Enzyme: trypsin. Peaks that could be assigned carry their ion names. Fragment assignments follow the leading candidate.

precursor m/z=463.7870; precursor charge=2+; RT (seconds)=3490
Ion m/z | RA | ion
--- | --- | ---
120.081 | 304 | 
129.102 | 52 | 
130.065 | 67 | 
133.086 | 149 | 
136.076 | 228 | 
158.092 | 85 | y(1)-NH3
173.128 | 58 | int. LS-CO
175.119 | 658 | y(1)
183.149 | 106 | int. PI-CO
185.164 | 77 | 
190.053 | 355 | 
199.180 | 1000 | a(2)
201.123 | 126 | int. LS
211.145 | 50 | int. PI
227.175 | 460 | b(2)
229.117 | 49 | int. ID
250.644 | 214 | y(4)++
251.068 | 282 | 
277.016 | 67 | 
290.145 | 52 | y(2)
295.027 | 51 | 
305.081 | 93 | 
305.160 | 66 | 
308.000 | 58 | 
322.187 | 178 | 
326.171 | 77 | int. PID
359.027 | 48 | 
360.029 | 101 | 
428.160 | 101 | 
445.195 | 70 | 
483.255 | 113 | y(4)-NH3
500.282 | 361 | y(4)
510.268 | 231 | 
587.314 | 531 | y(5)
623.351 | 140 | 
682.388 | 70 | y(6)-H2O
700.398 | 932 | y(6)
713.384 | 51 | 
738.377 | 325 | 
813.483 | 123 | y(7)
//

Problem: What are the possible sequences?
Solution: LLLSPIDR (almost certain)

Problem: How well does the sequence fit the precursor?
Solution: We calculate m/z 463.7871, so the error is -0.2 ppm.

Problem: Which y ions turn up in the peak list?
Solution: y1, y2, y4, y5, y6 and y7.